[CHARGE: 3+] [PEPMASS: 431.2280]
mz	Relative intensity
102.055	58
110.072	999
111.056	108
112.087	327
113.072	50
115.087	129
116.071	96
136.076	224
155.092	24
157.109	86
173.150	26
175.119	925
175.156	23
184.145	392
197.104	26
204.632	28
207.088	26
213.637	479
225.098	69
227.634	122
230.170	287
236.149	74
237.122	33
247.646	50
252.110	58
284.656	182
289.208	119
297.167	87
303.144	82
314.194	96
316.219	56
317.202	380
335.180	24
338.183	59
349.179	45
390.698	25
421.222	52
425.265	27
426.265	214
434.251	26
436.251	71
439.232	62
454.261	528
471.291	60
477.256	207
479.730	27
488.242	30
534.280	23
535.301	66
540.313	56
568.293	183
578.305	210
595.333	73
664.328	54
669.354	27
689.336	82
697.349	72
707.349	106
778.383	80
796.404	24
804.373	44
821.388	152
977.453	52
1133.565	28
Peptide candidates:
  (tmt)-SHNETYRR - firm
Mods: a TMT 6/10/11-plex tag on the N-terminus; Intensity explained: 68%; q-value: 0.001; Organism: Homo sapiens; Residues whose order the peaks leave open: Y6-R7
Ion assignments: imm. E = 102.055 | imm. H = 110.072 | imm. R-NH3 = 112.087 | imm. Y = 136.076 | y1-H2O = 157.109 | y1 = 175.119 | b2(2+) = 227.634 | cleaved tag = 230.170 | y3(2+) = 247.646 | HN internal = 252.110 | b3(2+) = 284.656 | a1 = 289.208 | y2-NH3 = 314.194 | b1 = 317.202 | b4(2+) = 349.179 | b5-H2O(2+) = 390.698 | TYR internal = 421.222 | a2 = 426.265 | b2-H2O = 436.251 | b2 = 454.261 | y3-NH3 = 477.256 | y7-NH3(2+) = 479.730 | y7(2+) = 488.242 | a3 = 540.313 | y4-NH3 = 578.305 | y4 = 595.333 | a4 = 669.354 | b4 = 697.349 | y5-NH3 = 707.349 | y6-NH3 = 821.388

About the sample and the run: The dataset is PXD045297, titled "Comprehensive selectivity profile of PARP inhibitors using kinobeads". The biological source of the sample is Homo sapiens. Conditions of this sample: material: lysate mix of HEK293, K-562, HepG2 cells and placenta; method: kinobeads pull-down, TMT labelled. The digesting enzyme was trypsin.